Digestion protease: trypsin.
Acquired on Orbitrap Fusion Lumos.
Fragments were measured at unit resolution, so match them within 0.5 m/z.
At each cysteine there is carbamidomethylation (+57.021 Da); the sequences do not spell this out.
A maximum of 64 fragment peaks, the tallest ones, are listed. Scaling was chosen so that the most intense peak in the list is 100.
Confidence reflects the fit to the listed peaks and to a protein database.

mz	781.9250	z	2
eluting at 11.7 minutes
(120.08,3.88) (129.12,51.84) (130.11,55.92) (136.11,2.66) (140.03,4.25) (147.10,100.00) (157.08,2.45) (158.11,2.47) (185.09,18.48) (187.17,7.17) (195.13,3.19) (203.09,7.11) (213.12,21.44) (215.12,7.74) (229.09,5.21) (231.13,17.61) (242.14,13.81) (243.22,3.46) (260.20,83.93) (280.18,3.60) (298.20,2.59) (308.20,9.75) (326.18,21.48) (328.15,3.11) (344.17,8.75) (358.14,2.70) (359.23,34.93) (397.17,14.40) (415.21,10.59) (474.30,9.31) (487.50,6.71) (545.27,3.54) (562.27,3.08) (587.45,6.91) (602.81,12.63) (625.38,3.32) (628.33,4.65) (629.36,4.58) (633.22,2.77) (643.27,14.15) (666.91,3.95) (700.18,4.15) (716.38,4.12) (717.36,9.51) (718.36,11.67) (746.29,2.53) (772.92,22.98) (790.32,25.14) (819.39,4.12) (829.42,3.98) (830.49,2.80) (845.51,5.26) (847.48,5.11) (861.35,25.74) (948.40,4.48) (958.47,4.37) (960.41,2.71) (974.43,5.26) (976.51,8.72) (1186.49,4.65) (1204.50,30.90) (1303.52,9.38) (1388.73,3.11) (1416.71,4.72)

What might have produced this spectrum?
ETLAFREELDVLK (very high, 99%)

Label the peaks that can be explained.
120.08 [Imm-F]; 129.12 [y1-H2O]; 130.11 [y1-NH3]; 147.10 [y1]; 203.09 [a2]; 213.12 [b2-H2O]; 231.13 [b2]; 242.14 [y2-H2O]; 260.20 [y2]; 326.18 [b3-H2O]; 344.17 [b3]; 359.23 [y3]; 397.17 [b4-H2O]; 415.21 [b4]; 474.30 [y4]; 562.27 [b5]; 587.45 [y5]; 602.81 [b10²⁺]; 643.27 [b11-H2O²⁺]; 666.91 [y11²⁺]; 716.38 [y6]; 717.36 [y12²⁺]; 718.36 [b6]; 772.92 [precursor-H2O²⁺]; 819.39 [a7]; 829.42 [b7-H2O]; 845.51 [y7]; 847.48 [b7]; 948.40 [a8]; 958.47 [b8-H2O]; 976.51 [b8]; 1186.49 [b10-H2O]; 1204.50 [b10]; 1303.52 [b11]; 1388.73 [a12]; 1416.71 [b12]

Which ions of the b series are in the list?
b2, b3, b4, b5, b6, b7, b8, b10, b11 and b12.

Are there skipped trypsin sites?
Missed cleavage count: 1; located after R6.

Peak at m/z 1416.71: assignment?
The peak at m/z 1416.71 is assigned to b12, which represents the first 12 residues (ETLAFREELDVL), charge 1+.